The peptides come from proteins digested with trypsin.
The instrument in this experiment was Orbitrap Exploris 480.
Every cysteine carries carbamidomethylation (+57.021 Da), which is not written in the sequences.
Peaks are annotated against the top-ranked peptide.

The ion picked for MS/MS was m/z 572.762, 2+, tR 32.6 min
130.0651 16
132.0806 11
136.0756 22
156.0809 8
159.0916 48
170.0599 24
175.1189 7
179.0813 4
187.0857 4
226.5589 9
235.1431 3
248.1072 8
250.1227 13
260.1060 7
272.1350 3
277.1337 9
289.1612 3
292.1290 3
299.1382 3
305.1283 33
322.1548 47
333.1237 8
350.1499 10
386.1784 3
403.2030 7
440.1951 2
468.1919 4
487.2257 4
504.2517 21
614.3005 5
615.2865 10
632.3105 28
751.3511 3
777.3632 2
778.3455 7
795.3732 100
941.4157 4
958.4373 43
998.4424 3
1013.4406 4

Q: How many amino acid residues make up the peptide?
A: 8 amino acid residues.

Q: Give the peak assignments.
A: 175.1189 = y1 +R, 289.1612 = y2 +N, 403.2030 = y3 +N, 504.2517 = y4 +T, 632.3105 = y5 +Q, 795.3732 = y6 +Y, 958.4373 = y7 +Y, 350.1499 = b2 +WY, 272.1350 = y2-NH3, 386.1784 = y3-NH3, 487.2257 = y4-NH3, 614.3005 = y5-H2O, 615.2865 = y5-NH3, 777.3632 = y6-H2O, 778.3455 = y6-NH3, 941.4157 = y7-NH3, 322.1548 = a2, 292.1290 = int. YQ, 136.0756 = imm(Y), 159.0916 = imm(W)

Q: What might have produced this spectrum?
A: WYYQTNNR
Reliability: near certain, 99%

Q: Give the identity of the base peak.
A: Ion: y6. m/z: 795.3732. Corresponds to the last 6 residues (YQTNNR), charge 1+.

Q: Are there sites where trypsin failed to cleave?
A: There are none.

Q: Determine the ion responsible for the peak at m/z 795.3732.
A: m/z 795.3732 is assigned as y6, that is, the last 6 residues (YQTNNR), charge 1+.